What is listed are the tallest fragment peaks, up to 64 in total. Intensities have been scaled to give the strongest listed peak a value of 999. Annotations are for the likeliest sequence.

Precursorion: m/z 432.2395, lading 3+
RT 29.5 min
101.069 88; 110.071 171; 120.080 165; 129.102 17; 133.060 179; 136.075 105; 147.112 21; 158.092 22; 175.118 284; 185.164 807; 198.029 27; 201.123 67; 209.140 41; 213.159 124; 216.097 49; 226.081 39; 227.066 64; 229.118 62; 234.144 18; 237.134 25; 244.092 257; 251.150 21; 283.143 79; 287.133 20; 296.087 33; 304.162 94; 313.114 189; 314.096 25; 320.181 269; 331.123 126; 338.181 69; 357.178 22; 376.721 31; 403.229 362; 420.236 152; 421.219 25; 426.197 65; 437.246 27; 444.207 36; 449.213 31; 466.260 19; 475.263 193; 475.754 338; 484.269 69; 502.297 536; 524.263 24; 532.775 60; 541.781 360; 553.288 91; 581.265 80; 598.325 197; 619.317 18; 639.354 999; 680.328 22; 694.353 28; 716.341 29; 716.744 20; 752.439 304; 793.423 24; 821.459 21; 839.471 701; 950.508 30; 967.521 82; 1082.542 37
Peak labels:
- 175.118: y1
- 304.162: y2
- 403.229: y3
- 502.297: y4
- 639.354: y5
- 320.181: y5(2+)
- 752.439: y6
- 376.721: y6(2+)
- 839.471: y7
- 420.236: y7(2+)
- 967.521: y8
- 484.269: y8(2+)
- 1082.542: y9
- 541.781: y9(2+)
- 598.325: y10(2+)
- 213.159: b2
- 793.423: b7
- 158.092: y1-17
- 287.133: y2-17
- 821.459: y7-18
- 950.508: y8-17
- 475.263: y8-18(2+)
- 475.754: y8-17(2+)
- 532.775: y9-18(2+)
- 185.164: a2
- 201.123: SL internal
- 209.140: HV-28 internal
- 216.097: QS internal
- 229.118: LD internal
- 237.134: HV internal
- 244.092: DQ internal
- 251.150: LH internal
- 313.114: DQS-18 internal
- 331.123: DQS internal
- 338.181: SLH internal
- 357.178: LDQ internal
- 437.246: SLHV internal
- 444.207: LDQS internal
- 101.069: imm. Q
- 110.071: imm. H
Rank 1: VLDQSLHVVER [90%]
Modified residues: none
Theoretical neutral mass: 1293.7041 Da
Error: -5.7 ppm
Backbone bonds with an ion: 10 of 10
Species: Sordaria macrospora
Measured neutral mass: 1293.697 Da

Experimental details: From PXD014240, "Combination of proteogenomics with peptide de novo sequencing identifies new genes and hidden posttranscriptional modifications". Origin (species): Sordaria macrospora. Recorded for this sample: strain: R19027 (wild type); genotype: wild type; genome: PRJNA391581; material: mycelium; time: 7 days; medium: BMM liquid medium; method: trypsin digestion, pH 8. Digestion enzyme: trypsin.